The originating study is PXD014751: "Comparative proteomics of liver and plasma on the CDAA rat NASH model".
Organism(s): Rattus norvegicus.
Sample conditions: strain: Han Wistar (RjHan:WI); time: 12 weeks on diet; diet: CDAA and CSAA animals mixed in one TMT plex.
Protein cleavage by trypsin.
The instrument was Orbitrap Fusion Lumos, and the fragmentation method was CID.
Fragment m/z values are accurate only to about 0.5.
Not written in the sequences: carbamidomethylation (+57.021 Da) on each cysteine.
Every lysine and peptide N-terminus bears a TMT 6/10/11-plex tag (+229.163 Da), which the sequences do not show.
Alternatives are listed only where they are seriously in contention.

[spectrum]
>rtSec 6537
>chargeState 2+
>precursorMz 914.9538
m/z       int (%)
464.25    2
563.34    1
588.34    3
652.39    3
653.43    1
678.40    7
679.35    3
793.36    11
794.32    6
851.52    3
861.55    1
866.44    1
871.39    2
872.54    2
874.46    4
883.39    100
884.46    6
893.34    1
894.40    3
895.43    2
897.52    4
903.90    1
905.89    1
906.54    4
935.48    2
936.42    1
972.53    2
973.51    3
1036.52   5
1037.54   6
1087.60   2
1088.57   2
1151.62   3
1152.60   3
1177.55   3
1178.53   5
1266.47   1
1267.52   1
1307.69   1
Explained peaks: b2 464.25, b3 563.34, y3 652.39, y3 iso1 653.43, b4 678.40, b4 iso1 679.35, b5 793.36, b5 iso1 794.32, b6 894.40, b6 iso1 895.43, b7-H2O 973.51, y7 1036.52, y8 1151.62, b9 1177.55
Hits:
- AYVDDTPADEM[+15.9949]K (near certain)
Theoretical neutral mass: 1827.8966 Da | Share of listed intensity explained: 25% | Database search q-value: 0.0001 | Neutral mass: 1827.893 Da | Residues whose order the peaks leave open: A1-Y2, P7-D9, E10-K12